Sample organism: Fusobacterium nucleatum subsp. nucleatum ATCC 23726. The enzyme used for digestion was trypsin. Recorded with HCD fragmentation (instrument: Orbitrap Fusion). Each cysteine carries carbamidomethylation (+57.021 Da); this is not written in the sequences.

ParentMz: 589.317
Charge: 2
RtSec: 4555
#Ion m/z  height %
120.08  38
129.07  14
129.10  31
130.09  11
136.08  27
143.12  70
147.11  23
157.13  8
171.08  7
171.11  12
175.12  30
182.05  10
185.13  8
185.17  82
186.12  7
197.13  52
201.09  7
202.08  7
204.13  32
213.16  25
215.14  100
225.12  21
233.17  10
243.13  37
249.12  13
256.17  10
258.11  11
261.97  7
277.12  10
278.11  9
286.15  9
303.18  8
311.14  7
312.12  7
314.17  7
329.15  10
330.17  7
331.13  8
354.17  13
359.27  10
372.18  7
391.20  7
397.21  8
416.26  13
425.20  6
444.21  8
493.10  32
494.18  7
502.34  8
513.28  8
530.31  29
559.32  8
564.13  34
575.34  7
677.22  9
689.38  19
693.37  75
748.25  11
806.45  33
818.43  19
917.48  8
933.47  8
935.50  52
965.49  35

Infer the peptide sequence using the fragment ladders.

Precursor m/z 589.317, charge 2+, neutral mass 1176.619 Da.

From a start of water plus a proton (19.018), the y ions read from the C-terminal end:
y1 175.12: +156.10 = R
y2 303.18: +128.06 = Q
y3 416.26: +113.08 = L/I
y4 530.31: +114.05 = N
y5 693.37: +163.06 = Y
y6 806.45: +113.08 = L/I
y7 935.50: +129.05 = E
From the final y ion to the whole peptide (MH+): 242.13 = perhaps E + L/I, or K + N (order unknown)

From the N-terminus, the b series, with one proton (1.007) as its origin:
b2 243.13: +242.12 = perhaps E + L/I, or K + N (order unknown)
b3 372.18: +129.05 = E

So far the sequence reads (242.12 Da)ELYNLQR, with masses in place of the unread parts. L stands for leucine or isoleucine, which have the same mass.

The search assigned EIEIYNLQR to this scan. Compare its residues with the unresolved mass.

242.12 = EI (calculated 242.127)
Total: 1176.614 Da calculated, 1176.619 Da from the precursor.

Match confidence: near certain
Marked peaks: immonium Y (136.08) | y1 (175.12) | a2 (215.14) | b2-H2O (225.12) | b2 (243.13) | y2-NH3 (286.15) | y2 (303.18) | b3-H2O (354.17) | b3 (372.18) | internal-IYN (391.20) | y3 (416.26) | y4-NH3 (513.28) | y4 (530.31) | y5 (693.37) | y6 (806.45) | y7-H2O (917.48) | y7 (935.50)
Apparently also in the isolation window: LVFENSELVK (2+), giving y1 (147.11) | b2 (213.16) | y3 (359.27) | y5 (575.34) | y6 (689.38) | y7 (818.43) | y8 (965.49)